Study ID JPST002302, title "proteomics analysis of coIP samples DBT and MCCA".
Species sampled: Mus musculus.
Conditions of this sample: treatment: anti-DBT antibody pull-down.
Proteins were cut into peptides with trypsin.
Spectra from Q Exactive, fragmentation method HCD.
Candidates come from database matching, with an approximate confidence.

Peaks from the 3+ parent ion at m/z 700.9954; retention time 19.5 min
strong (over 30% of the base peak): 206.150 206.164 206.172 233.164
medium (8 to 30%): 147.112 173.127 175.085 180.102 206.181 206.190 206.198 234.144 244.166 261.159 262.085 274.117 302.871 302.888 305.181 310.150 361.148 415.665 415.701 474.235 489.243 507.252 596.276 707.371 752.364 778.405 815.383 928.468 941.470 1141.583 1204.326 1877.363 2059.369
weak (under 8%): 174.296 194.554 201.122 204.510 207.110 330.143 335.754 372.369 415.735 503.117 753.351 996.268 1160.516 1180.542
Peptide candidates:
* LFTAHNNM[Oxidation]TNYATVW[Oxidation]ASK (40%)
Identified fragments: a2 233.164 | y4 507.252 | y6 707.371 | y7 778.405 | y8 941.470 | y2 234.144 | b2 261.159 | y3 305.181 | y1 147.112 | int(ATVW[Oxidation]) 474.235 | int(W[Oxidation]AS) 361.148 | y4-H2O 489.243 | int(TAH) 310.150 | b10 1160.516